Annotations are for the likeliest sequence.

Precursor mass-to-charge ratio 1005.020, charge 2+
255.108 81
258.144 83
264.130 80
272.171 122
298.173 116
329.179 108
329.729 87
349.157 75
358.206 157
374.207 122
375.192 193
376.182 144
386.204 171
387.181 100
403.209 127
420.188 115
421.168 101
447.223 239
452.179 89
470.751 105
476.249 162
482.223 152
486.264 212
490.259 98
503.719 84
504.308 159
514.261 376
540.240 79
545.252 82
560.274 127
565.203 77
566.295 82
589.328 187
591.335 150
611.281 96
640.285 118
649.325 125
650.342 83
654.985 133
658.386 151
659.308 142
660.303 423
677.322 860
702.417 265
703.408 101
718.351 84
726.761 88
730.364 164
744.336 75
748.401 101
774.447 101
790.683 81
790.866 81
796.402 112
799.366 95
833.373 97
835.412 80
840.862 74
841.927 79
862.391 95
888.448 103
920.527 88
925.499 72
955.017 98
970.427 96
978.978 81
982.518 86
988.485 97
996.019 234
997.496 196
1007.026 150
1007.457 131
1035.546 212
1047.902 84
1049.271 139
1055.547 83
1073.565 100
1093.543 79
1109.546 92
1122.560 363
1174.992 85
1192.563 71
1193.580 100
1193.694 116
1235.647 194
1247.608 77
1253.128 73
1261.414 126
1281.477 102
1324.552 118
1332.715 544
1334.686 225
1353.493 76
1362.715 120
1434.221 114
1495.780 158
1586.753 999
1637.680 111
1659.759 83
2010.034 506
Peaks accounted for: 375.192 is y3 +EAR, 476.249 is y4 +T, 589.328 is y5 +L, 702.417 is y6 +L, 920.527 is y8 +FA, 1035.546 is y9 +D, 1122.560 is y10 +S, 1235.647 is y11 +L, 1332.715 is y12 +P, 1495.780 is y13 +Y, 748.401 is y13²⁺, 258.144 is b3 +SGL, 329.179 is b4 +A, 386.204 is b5 +G, 514.261 is b6 +Q, 677.322 is b7 +Y, 659.308 is b7-H2O, 660.303 is b7-NH3, 358.206 is a5, 486.264 is a6, 649.325 is a7, 996.019 is precursor-H2O²⁺, 298.173 is int. PLS, 374.207 is int. YPL, 420.188 is int. AGQY, 421.168 is int. SDFA, 447.223 is int. DFAL, 560.274 is int. PLSDF
ID: SGLAGQYPLSDFALLTEAR (confidence 0.99)
Modified residues: none
Calculated monoisotopic mass: 2008.0266 Da
Cleavages seen: 13 of 18

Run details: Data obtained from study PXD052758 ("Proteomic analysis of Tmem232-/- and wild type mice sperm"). Sampled organism(s): Mus musculus. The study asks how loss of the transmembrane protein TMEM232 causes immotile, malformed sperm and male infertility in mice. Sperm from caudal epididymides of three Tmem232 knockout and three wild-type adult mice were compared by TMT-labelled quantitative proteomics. The sample: material: sperm from caudal epididymis; time: 8 weeks old; multiplexed genotypes: Tmem232 knockout and wild type. Proteins were proteolysed with trypsin. These spectra were measured on timsTOF Pro. The peak lists were processed by MaxQuant, which moves fragments of known charge to their 1+ m/z.